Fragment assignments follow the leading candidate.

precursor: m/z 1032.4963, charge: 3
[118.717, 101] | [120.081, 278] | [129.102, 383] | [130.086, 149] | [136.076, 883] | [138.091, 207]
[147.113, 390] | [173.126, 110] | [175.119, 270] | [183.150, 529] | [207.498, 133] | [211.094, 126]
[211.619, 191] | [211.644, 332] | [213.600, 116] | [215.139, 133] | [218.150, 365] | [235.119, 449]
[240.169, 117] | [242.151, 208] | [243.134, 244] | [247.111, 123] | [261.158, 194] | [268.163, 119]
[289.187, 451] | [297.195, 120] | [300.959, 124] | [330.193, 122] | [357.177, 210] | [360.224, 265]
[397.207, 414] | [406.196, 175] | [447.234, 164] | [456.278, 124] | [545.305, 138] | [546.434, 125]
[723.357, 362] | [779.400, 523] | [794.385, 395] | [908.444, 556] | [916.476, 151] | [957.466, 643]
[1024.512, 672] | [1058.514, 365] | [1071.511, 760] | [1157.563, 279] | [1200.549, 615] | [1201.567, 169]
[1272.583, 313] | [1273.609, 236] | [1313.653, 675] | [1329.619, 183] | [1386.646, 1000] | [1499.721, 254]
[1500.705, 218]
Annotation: y1 147.113; y2 218.150; y3 289.187; y4 360.224; y6 545.305; y8 779.400; y9 908.444; y10 1071.511; y11 1200.549; y12 1313.653; y14 1499.721; b6 723.357; b7 794.385; b8 957.466; b9 1058.514; b10 1157.563; b11 1272.583; b12 1329.619; b13 1386.646; y1-H2O 129.102; y1-NH3 130.086; int. EL-CO 215.139; int. EL 243.134; int. GPL 268.163; int. PLGE 397.207; int. LEY 406.196; immonium F 120.081; immonium Y 136.076
Best hit: RFNASFAYTVDGGPLGELEYESFNAAAAK (99%)
PTMs: none
Chemical formula: C140H203N35O45
Monoisotopic mass: 3094.4672 Da
Taxon: Bacillus subtilis
Precursor neutral mass: 3094.467 Da

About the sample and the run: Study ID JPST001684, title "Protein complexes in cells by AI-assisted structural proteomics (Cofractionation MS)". Sample: Bacillus subtilis subsp. subtilis str. 168. Experimental condition: strain: 168. The enzyme used for digestion was trypsin. Spectra were acquired on Q Exactive.